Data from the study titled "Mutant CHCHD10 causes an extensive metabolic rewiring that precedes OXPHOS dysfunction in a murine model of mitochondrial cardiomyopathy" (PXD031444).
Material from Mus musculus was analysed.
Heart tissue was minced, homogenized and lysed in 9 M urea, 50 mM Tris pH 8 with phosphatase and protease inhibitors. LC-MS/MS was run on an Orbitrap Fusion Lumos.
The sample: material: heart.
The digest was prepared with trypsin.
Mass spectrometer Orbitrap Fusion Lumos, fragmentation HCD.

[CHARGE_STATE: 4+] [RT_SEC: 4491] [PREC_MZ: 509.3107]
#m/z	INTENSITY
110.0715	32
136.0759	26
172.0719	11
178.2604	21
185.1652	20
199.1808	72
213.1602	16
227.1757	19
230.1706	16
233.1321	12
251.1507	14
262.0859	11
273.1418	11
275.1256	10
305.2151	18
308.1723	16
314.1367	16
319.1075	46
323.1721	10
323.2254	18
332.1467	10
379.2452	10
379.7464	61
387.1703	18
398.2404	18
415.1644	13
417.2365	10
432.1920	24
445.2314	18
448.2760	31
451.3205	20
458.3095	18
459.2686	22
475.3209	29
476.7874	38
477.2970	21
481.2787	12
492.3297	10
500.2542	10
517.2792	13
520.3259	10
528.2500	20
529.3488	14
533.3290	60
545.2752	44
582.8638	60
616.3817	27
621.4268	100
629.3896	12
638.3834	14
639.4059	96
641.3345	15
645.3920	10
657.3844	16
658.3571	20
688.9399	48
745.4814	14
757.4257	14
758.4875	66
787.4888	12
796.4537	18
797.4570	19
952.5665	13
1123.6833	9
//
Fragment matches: 451.3205: y1, 621.4268: y3, 758.4875: y4, 379.7464: y4^2, 448.2760: y5^2, 952.5665: y6, 476.7874: y6^2, 533.3290: y7^2, 582.8638: y8^2, 639.4059: y9^2, 688.9399: y10^2, 745.4814: y11^2, 227.1757: b2, 398.2404: b4, 545.2752: b5, 658.3571: b6, 757.4257: b7, 481.2787: b5-CH4SO, 528.2500: b5-NH3, 641.3345: b6-NH3, 199.1808: a2, 517.2792: a5, 172.0719: int GN, 185.1652: int IV-CO, 213.1602: int IV, 251.1507: int HL, 262.0859: int NM[Oxidation], 275.1256: int HH, 308.1723: int LGH, 319.1075: int GNM[Oxidation], 332.1467: int GHH, 432.1920: int LGNM[Oxidation], 445.2314: int LGHH, 110.0715: imm. H, 305.2151: whole tag
Candidate sequences:
1) LLGNM[Oxidation]IVIVLGHHLGK[TMTpro] | very strong, 99%
PTMs: oxidation on M5 and a TMTpro tag on K16; Calculated monoisotopic mass: 2033.2144 Da; Precursor mass error: -0.4 ppm; Explained intensity: 71%; Neutral mass: 2033.214 Da; Residues whose order the peaks leave open: G3-N4, L14-G15